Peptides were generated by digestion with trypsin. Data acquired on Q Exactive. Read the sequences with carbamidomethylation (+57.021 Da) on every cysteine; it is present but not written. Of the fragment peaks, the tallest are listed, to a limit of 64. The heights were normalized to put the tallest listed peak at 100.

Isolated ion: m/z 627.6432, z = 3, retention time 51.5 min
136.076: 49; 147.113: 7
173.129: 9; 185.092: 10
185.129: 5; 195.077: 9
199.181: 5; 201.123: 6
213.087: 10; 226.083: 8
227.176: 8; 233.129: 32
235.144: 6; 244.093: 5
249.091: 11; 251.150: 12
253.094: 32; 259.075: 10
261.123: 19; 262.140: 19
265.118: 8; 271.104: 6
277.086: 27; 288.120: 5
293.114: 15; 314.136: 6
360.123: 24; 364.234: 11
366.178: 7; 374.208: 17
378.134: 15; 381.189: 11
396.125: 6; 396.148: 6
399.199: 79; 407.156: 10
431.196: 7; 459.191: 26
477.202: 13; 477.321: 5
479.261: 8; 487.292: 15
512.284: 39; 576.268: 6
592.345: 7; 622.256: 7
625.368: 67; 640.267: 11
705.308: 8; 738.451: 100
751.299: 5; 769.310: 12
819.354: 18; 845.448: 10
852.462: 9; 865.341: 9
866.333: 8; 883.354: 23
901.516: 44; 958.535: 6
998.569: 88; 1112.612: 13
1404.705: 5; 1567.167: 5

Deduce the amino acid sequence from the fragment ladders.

Given a precursor m/z of 627.6432 and a charge of 3+, the neutral mass equals 1879.908 Da.

y-ion series, C-terminus onward, starting at 19.018 (water plus a proton):
y1 147.113: +128.095 = K
y2 262.140: +115.027 = D
y3 399.199: +137.059 = H
y4 512.284: +113.085 = L/I
y5 625.368: +113.084 = L/I
y6 738.451: +113.083 = L/I
y7 901.516: +163.065 = Y
y8 998.569: +97.053 = P
y9 1112.612: +114.043 = N
From the end of the y ladder to the whole peptide (MH+): 768.30 = a gap, not read here

Take a proton (1.007) as the start and read the b series from the N-terminus:
b2 277.086: +276.079 = a gap that fits E + M(+15.99) (order open)
b3 378.134: +101.048 = T
b4 477.202: +99.068 = V
b5 640.267: +163.065 = Y
b6 769.310: +129.043 = E
b7 883.354: +114.044 = N

Putting the steps together: {276.079}TVYENPYLLLHDK. This is not a full sequence. Any L could be I.

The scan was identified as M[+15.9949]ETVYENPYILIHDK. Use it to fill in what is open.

276.079 = M[+15.9949]E (calculated 276.078)
The whole peptide comes to 1879.903 Da, against 1879.908 measured.

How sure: confident
Peak annotations:
136.08,Imm-Y
147.11,y1
173.13,internal TV-CO
199.18,internal IL-CO
201.12,internal TV
213.09,b2-CH4SO
226.08,internal EN-H2O
227.18,internal IL
233.13,internal PY-CO
244.09,internal EN
249.09,a2
251.15,internal IH
253.09,internal HD
259.08,b2-H2O
261.12,internal PY
262.14,y2
265.12,internal YE-CO
277.09,b2
293.11,internal YE
314.14,b3-CH4SO
360.12,b3-H2O
364.23,internal LIH
366.18,internal IHD
374.21,internal PYI
378.13,b3
381.19,y3-H2O
399.20,y3
407.16,internal YEN
459.19,b4-H2O
477.20,b4
477.32,internal ILIH
479.26,internal LIHD
487.29,internal PYIL
512.28,y4
576.27,b5-CH4SO
622.26,b5-H2O
625.37,y5
640.27,b5
705.31,b6-CH4SO
738.45,y6
751.30,b6-H2O
769.31,b6
819.35,b7-CH4SO
865.34,b7-H2O
866.33,b7-NH3
883.35,b7
901.52,y7
998.57,y8
1112.61,y9